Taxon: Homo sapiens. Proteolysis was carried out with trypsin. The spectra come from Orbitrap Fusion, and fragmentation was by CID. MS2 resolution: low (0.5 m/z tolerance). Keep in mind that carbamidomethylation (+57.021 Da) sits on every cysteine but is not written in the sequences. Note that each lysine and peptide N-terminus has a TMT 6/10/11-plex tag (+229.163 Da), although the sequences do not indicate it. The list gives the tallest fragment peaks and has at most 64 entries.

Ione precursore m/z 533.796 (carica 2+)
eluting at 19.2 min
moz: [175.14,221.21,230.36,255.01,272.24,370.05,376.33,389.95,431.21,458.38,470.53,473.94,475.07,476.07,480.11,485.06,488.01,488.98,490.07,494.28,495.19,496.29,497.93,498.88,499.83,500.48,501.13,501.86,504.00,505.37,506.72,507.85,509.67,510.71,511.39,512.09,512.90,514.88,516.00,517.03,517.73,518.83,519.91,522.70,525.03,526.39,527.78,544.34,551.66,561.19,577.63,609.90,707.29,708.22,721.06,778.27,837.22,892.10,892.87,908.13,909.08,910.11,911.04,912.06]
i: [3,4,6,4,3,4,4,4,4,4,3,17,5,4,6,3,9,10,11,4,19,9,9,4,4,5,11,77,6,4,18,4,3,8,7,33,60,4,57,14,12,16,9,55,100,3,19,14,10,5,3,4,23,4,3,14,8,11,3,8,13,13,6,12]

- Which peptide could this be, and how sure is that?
  GSGLYANR 0.95

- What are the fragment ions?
  175.14 [y1], 431.21 [b3], 525.03 [p-18^2+], 544.34 [b4], 707.29 [b5], 708.22 [b5 13C], 778.27 [b6]